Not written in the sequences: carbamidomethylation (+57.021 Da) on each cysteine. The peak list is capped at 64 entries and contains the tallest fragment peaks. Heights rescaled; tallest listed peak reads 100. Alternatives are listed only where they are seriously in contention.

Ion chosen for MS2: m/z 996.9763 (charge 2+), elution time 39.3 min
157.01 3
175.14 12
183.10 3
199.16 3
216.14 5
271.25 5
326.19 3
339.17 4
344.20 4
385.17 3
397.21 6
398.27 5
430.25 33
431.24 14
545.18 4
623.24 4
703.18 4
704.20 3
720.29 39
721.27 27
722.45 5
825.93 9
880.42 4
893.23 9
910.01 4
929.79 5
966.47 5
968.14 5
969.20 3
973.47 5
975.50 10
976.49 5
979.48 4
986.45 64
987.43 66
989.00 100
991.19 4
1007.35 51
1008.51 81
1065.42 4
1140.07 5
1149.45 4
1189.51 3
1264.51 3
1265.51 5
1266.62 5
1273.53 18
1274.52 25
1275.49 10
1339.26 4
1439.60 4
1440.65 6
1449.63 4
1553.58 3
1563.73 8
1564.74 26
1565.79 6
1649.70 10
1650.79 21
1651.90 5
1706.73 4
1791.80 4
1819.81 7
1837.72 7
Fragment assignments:
- y_1, 175.14
- y_4, 430.25
- y_5, 545.18
- y_10, 986.45
- y_13, 1273.53
- b_6, 720.29
- b_9, 1007.35
- b_15, 1563.73
- y_1-H2O, 157.01
- y_2-NH3, 271.25
- y_18-NH3, 1819.81
- b_3-NH3, 344.20
- b_6-NH3, 703.18
- a_9, 979.48
Call: RFGMLDATDGPGTEDAALR (confidence 90%)
Monoisotopic mass: 1991.9371 Da | Precursor error: +0.5 ppm | Bond coverage: 5 of 18 | Protein: Myosin phosphatase Rho-interacting protein (MPRIP, Q6WCQ1) | Measured neutral mass: 1991.938 Da | Residues the ladder does not order: R1-D6, A7-D9, G10-E14, A16-L18

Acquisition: The study's record names Homo sapiens and Human coronavirus OC43. Recorded for this sample: strain: HEK293; material: cells. enzyme=trypsin. The peptide ions were fragmented by HCD; the mass spectrometer was Orbitrap Fusion Lumos. Expect fragment mass errors of up to 0.5 m/z.